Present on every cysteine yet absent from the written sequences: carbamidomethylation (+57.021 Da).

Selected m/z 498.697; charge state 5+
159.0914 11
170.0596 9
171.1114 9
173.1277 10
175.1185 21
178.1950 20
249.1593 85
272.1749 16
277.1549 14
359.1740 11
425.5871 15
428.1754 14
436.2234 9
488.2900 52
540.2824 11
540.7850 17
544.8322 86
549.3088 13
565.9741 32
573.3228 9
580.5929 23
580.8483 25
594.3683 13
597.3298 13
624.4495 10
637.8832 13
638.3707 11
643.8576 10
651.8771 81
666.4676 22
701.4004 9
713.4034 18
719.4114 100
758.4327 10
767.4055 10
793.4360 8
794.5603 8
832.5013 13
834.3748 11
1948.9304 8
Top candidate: GILRIIKPCNHVLSLSFPIRR - fairly high, 90%
Modifications: only the fixed ones | Monoisotopic mass: 2488.4577 Da | Explained intensity: 38% | Backbone bonds with an ion: 7 of 20 | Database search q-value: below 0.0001 | Residues the ladder does not order: G1-I2, L3-I6, P8-H11, S14-R20
Interpreted peaks: 171.1114 -> b2, 175.1185 -> y1, 488.2900 -> y8^2+, 544.8322 -> y9^2+, 565.9741 -> y14^3+, 594.3683 -> y10^2+, 651.8771 -> b11^2+, 666.4676 -> b6, 758.4327 -> y6-NH3, 794.5603 -> b7
Looks chimeric with: YLGLLAMSK, 2+, precursor 498.28. Ions: 277.1549 -> b2, 436.2234 -> y4, 549.3088 -> y5, 719.4114 -> y7, 832.5013 -> y8

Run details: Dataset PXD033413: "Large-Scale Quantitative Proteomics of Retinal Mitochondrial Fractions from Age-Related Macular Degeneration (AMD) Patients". Taxonomy: Homo sapiens. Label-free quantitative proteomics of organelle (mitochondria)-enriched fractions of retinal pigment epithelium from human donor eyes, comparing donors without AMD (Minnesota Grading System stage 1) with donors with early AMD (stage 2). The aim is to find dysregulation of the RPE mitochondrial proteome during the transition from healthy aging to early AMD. Sample details: material: retinal pigment epithelium, organelle-enriched fraction; clinical group: no AMD (Minnesota Grading System stage 1). The peptides come from proteins digested with trypsin. The measurements were made on Orbitrap Fusion Lumos.